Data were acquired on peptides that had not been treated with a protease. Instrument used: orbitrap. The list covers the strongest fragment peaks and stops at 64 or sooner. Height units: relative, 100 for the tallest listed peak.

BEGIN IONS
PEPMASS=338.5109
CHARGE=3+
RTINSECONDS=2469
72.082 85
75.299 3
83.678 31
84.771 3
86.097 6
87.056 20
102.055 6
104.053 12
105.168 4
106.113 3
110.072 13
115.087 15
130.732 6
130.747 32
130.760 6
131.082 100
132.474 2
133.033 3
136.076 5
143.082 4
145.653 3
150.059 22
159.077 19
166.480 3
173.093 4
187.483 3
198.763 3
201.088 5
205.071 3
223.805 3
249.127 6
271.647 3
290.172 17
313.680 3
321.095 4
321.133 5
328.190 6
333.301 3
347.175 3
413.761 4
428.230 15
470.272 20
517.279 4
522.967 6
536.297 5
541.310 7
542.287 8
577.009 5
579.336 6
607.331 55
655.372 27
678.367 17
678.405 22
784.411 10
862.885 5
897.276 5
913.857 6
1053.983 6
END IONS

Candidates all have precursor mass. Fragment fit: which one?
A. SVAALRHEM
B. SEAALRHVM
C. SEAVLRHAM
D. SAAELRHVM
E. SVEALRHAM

Candidate D. Matched fragment ions of the b and y series: 1 for A, 6 for B, 1 for C, 9 for D and 1 for E.

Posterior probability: 99%
Marked peaks: [(72.082, "imm V"), (86.097, "imm L/I"), (102.055, "imm E"), (104.053, "imm M"), (110.072, "imm H"), (115.087, "int(AA-CO)"), (131.082, "a2"), (143.082, "int(AA)"), (150.059, "y1"), (159.077, "b2"), (173.093, "int(AE-CO)"), (201.088, "int(AE)"), (249.127, "y2"), (271.647, "y4(2+)"), (328.190, "y5(2+)"), (428.230, "y7(2+)"), (470.272, "int(AELR)"), (536.297, "int(ELRH)"), (542.287, "y4"), (655.372, "y5"), (784.411, "y6")]